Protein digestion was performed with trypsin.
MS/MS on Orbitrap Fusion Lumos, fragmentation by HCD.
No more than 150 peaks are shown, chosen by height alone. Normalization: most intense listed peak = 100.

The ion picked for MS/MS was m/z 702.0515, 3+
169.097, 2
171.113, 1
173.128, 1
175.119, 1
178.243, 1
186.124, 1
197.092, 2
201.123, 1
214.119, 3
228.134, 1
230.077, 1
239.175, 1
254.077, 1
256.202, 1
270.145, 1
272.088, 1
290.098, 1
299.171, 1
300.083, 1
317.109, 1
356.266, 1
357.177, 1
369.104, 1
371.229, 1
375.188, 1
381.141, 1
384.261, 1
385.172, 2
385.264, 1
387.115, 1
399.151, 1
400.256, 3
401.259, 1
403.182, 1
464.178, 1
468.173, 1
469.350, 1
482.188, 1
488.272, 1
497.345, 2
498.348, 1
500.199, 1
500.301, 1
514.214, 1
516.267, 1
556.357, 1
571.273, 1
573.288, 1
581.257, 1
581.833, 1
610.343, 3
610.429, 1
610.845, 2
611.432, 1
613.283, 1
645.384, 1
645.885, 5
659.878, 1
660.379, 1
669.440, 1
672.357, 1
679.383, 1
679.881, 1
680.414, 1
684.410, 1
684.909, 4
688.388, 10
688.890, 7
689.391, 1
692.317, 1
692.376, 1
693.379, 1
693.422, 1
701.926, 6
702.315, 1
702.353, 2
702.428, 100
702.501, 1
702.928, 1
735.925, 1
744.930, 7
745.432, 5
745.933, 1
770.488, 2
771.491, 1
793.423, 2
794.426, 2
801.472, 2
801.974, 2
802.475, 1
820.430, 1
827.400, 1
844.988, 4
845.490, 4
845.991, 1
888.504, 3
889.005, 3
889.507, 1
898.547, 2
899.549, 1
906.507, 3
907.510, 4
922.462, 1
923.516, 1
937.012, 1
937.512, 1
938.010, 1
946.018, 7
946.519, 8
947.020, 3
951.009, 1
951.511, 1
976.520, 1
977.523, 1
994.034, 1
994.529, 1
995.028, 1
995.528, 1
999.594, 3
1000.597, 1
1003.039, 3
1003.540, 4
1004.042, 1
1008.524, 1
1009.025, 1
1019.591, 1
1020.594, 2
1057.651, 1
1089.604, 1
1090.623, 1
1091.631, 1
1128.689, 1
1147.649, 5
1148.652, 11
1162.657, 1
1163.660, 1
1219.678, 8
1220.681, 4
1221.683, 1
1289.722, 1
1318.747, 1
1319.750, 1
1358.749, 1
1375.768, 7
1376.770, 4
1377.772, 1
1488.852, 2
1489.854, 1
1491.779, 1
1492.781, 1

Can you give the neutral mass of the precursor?
Multiplying (m/z − 1.00728) by 3 gives a neutral mass of 2103.133 Da.

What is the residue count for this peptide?
Residue count: 20.

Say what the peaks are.
171.113 IG internal, 173.128 SL-CO internal, 186.124 a2, 197.092 b2-NH3, 201.123 SL internal, 214.119 b2, 230.077 NN[Deamidated] internal, 272.088 N[Deamidated]SS-H2O internal, 290.098 N[Deamidated]SS internal, 317.109 NN[Deamidated]S internal, 371.229 SLIG internal, 399.151 b4-NH3, 400.256 y4, 401.259 y4 M+1, 403.182 N[Deamidated]SSL internal, 500.301 y9^2, 556.357 y5, 581.833 y10^2, 610.343 y11^2, 610.845 y11^2 M+1, 659.878 y12^2, 660.379 y12^2 M+1, 669.440 y6, 679.383 y13-H2O^2, 679.881 y13-H2O^2 M+1, 688.388 y13^2, 688.890 y13^2 M+1, 689.391 y13^2 M+2, 735.925 y14-H2O^2, 744.930 y14^2, 745.432 y14^2 M+1, 745.933 y14^2 M+2, 770.488 y7, 771.491 y7 M+1, 801.472 y15^2, 801.974 y15^2 M+1, 802.475 y15^2 M+2, 844.988 y16^2, 845.490 y16^2 M+1, 845.991 y16^2 M+2, 888.504 y17^2, 889.005 y17^2 M+1, 889.507 y17^2 M+2, 898.547 y8, 899.549 y8 M+1, 937.012 y18-H2O^2, 937.512 y18-H2O^2 M+1, 938.010 y18-H2O^2 M+2, 946.018 y18^2, 946.519 y18^2 M+1, 947.020 y18^2 M+2, 994.034 y19-H2O^2, 994.529 y19-NH3^2, 995.028 y19-NH3^2 M+1, 995.528 y19-NH3^2 M+2, 999.594 y9, 1000.597 y9 M+1, 1003.039 y19^2, 1003.540 y19^2 M+1, 1004.042 y19^2 M+2, 1162.657 y10, 1163.660 y10 M+1, 1219.678 y11, 1220.681 y11 M+1, 1221.683 y11 M+2, 1318.747 y12, 1319.750 y12 M+1, 1358.749 y13-NH3, 1375.768 y13, 1376.770 y13 M+1, 1377.772 y13 M+2, 1488.852 y14, 1489.854 y14 M+1

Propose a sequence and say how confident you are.
#1 VNN[Deamidated]SSLIGVGYTQTLRPGVK (very high, 99%)

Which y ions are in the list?
y4, y5, y6, y7, y8, y9, y10, y11, y12, y13, y14, y15, y16, y17, y18 and y19.

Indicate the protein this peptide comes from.
Non-selective voltage-gated ion channel VDAC2 (VDAC2, P45880), residues 248 to 267.

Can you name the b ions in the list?
b2.

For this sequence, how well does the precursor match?
Calculation gives m/z 702.0514, hence an error of +0.1 ppm.